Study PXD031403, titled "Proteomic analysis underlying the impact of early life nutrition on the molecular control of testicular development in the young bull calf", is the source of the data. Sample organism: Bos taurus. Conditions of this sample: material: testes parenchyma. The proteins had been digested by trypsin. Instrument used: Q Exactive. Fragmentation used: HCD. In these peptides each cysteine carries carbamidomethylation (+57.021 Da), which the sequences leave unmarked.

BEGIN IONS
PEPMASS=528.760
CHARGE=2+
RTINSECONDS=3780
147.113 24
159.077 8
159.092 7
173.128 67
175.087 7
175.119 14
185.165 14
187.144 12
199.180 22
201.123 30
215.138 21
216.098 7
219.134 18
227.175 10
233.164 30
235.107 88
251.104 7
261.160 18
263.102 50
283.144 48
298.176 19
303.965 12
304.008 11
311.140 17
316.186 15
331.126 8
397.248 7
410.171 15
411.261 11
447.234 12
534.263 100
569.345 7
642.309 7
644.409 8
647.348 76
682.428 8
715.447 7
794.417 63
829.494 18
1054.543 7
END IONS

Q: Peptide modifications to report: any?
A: The answer is no.

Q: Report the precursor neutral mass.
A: (m/z − 1.00728) × 2 = 1055.505 Da.

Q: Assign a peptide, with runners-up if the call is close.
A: DFFLSNASR (99%)

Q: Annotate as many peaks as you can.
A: 534.26 [y5] | 235.11 [a2] | 647.35 [y6] | 173.13 [internal LS-CO] | 794.42 [y7] | 263.10 [b2] | 201.12 [internal LS] | 233.16 [internal FL-CO] | 261.16 [internal FL] | 410.17 [b3] | 175.12 [y1] | 447.23 [y4] | 159.08 [internal AS]